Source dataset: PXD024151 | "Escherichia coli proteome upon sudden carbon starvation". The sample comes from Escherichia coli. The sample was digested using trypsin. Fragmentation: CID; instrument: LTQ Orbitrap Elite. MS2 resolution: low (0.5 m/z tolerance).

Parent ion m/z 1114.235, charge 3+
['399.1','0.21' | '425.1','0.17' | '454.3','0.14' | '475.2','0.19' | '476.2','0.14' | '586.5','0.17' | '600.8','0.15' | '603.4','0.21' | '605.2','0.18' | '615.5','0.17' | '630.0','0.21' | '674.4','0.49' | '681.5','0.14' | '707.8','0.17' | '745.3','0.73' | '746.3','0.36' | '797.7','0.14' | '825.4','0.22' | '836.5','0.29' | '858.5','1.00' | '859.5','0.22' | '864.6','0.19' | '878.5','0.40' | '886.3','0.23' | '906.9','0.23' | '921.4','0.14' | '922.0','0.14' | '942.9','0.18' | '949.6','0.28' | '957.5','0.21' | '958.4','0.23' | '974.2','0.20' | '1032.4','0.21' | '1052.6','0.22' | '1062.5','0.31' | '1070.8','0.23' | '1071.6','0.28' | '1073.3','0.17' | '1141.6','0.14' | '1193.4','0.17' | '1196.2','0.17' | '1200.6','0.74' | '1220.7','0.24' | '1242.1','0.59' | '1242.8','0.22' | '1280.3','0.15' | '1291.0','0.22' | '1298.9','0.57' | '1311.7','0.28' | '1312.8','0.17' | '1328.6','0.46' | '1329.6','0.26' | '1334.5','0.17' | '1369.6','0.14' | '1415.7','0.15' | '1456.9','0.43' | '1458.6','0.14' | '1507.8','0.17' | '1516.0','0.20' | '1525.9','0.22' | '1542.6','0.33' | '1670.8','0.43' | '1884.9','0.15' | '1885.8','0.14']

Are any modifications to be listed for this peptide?
Yes, report cyclisation to pyroglutamate on the N-terminus and carbamidomethylation on C6.

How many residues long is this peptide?
29 residues long.

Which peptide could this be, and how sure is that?
1. (-17.03)-QVHEQC(+57.02)LALHSQQQTLQQQDVLAAQSLQK (prob. 99%)

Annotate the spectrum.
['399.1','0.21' [?] | '425.1','0.17' [?] | '454.3','0.14' [?] | '475.2','0.19' [y4] | '476.2','0.14' [?] | '586.5','0.17' [?] | '600.8','0.15' [?] | '603.4','0.21' [y5] | '605.2','0.18' [b5] | '615.5','0.17' [?] | '630.0','0.21' [?] | '674.4','0.49' [y6] | '681.5','0.14' [?] | '707.8','0.17' [b12++] | '745.3','0.73' [y7] | '746.3','0.36' [y7 isotope] | '797.7','0.14' [?] | '825.4','0.22' [?] | '836.5','0.29' [?] | '858.5','1.00' [y8] | '859.5','0.22' [y8 isotope] | '864.6','0.19' [?] | '878.5','0.40' [b7] | '886.3','0.23' [b15++] | '906.9','0.23' [?] | '921.4','0.14' [a8] | '922.0','0.14' [?] | '942.9','0.18' [b16++] | '949.6','0.28' [b8 or y25-H2O+++] | '957.5','0.21' [y9] | '958.4','0.23' [?] | '974.2','0.20' [?] | '1032.4','0.21' [?] | '1052.6','0.22' [?] | '1062.5','0.31' [b9] | '1070.8','0.23' [?] | '1071.6','0.28' [?] | '1073.3','0.17' [?] | '1141.6','0.14' [?] | '1193.4','0.17' [?] | '1196.2','0.17' [?] | '1200.6','0.74' [y11] | '1220.7','0.24' [?] | '1242.1','0.59' [b21++] | '1242.8','0.22' [?] | '1280.3','0.15' [?] | '1291.0','0.22' [?] | '1298.9','0.57' [b22++] | '1311.7','0.28' [y12-NH3] | '1312.8','0.17' [y12-NH3 isotope] | '1328.6','0.46' [y12] | '1329.6','0.26' [y12 isotope] | '1334.5','0.17' [b23++] | '1369.6','0.14' [b24++] | '1415.7','0.15' [?] | '1456.9','0.43' [y13] | '1458.6','0.14' [?] | '1507.8','0.17' [?] | '1516.0','0.20' [?] | '1525.9','0.22' [?] | '1542.6','0.33' [b13] | '1670.8','0.43' [y15 or b14] | '1884.9','0.15' [b16] | '1885.8','0.14' [b16 isotope]]